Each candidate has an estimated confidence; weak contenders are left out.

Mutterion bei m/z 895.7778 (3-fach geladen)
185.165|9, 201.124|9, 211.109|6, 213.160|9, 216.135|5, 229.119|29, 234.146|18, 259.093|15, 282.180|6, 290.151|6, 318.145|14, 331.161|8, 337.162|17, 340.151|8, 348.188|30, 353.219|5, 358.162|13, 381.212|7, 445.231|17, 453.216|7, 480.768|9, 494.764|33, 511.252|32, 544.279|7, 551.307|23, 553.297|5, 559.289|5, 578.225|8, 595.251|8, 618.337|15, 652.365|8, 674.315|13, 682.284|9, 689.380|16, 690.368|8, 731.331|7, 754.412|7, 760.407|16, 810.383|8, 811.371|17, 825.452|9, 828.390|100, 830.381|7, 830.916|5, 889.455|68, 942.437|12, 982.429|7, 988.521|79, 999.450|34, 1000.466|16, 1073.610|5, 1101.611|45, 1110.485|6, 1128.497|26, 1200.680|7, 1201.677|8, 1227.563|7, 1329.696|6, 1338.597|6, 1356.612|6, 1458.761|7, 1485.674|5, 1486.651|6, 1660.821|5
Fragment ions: 185.165 (internal VI-CO); 201.124 (internal EV-CO); 211.109 (internal EV-H2O); 213.160 (internal VI); 216.135 (y2-H2O); 229.119 (internal EV); 234.146 (y2); 259.093 (internal EE); 282.180 (internal PLA); 318.145 (internal PGY); 331.161 (y3-NH3); 337.162 (b3); 340.151 (internal VEE-H2O); 348.188 (y3); 353.219 (internal PLAA); 358.162 (internal VEE); 445.231 (b9^2); 494.764 (b10^2); 511.252 (y4); 551.307 (b11^2); 553.297 (internal PLAAAE); 595.251 (internal PGYYN); 618.337 (b6); 674.315 (y5); 682.284 (internal PGYYNS); 689.380 (b7); 731.331 (y6); 760.407 (b8); 810.383 (y7-H2O); 811.371 (y7-NH3); 828.390 (y7); 889.455 (b9); 942.437 (y8); 982.429 (y9-NH3); 988.521 (b10); 999.450 (y9); 1073.610 (a11); 1101.611 (b11); 1110.485 (y10-H2O); 1128.497 (y10); 1200.680 (b12); 1201.677 (b12 13C); 1227.563 (y11); 1338.597 (y12-H2O); 1356.612 (y12); 1458.761 (b14)
Leading candidate: AQHPLAAAEVIVEEVEGNPGYYNSK, secure, 99%
Theoretical neutral mass: 2684.3082 Da
Explained intensity: 87%
Precursor neutral mass: 2684.312 Da

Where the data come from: The proteins were cleaved with trypsin. Fragmentation was carried out by HCD, with Q Exactive as the instrument.